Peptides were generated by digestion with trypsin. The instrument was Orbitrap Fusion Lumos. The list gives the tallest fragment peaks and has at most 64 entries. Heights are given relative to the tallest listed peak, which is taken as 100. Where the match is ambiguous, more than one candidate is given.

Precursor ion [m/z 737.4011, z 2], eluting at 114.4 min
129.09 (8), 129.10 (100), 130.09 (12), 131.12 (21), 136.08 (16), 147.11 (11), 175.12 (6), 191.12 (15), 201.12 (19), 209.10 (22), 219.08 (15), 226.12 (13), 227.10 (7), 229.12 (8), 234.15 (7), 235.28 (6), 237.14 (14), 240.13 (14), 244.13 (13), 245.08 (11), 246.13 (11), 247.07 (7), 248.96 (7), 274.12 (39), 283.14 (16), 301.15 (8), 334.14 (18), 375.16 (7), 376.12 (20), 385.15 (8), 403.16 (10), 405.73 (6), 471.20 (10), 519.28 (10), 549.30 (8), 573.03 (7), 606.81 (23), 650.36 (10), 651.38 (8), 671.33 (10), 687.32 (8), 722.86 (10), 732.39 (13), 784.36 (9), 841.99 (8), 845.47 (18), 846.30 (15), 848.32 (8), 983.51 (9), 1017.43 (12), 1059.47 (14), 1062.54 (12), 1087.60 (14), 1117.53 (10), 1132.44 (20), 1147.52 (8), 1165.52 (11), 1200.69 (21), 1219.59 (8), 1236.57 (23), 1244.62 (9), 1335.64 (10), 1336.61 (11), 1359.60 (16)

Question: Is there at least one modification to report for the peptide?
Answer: Yes, this peptide carries carbamidomethylation on C2.

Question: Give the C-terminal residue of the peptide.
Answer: It is lysine (K).

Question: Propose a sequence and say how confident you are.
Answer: LC[+57.0215]LELLNVGVESK
Posterior probability: 99%

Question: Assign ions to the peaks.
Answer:
- 129.10: y1-H2O+
- 130.09: y1-NH3+
- 147.11: y1+
- 234.15: y2+
- 246.13: a2+
- 274.12: b2+
- 519.28: y5+
- 732.39: y7+
- 845.47: y8+
- 1087.60: y10+
- 1200.69: y11+

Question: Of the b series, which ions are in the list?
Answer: b2.

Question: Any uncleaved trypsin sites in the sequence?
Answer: There are none.

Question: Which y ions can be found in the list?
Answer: y1, y2, y5, y7, y8, y10 and y11.

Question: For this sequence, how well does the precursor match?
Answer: Theoretical m/z 737.4027; mass error -2.2 ppm.